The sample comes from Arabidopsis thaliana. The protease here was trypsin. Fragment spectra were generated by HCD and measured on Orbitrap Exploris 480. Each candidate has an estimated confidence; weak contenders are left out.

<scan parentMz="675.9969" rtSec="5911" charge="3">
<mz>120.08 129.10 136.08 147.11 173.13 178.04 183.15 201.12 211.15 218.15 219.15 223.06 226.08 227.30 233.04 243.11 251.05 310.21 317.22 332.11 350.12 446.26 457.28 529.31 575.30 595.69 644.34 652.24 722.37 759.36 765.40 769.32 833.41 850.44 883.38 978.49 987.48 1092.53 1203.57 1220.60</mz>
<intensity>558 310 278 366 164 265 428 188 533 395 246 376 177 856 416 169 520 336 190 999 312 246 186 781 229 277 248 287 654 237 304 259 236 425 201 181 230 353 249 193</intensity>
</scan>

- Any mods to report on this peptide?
  Yes. The peptide carries the following: methylthio (MMTS) blocking on C1.

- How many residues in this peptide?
  17 residues long.

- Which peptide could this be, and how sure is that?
  C[Methylthio]TVFPLVQNQQFEEVAK
Conf.: 0.99

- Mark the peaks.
  120.08 is immonium F; 129.10 is y1-18; 147.11 is y1; 183.15 is internal PL-28; 201.12 is y2-17; 211.15 is internal PL; 218.15 is y2; 223.06 is a2; 233.04 is b2-18; 243.11 is internal QN; 251.05 is b2; 310.21 is internal PLV; 317.22 is y3; 332.11 is b3-18; 350.12 is b3; 446.26 is y4; 457.28 is internal VFPL; 575.30 is y5; 722.37 is y6; 765.40 is y13^2; 833.41 is y7-17; 850.44 is y7; 978.49 is y8; 1092.53 is y9; 1203.57 is y10-17; 1220.60 is y10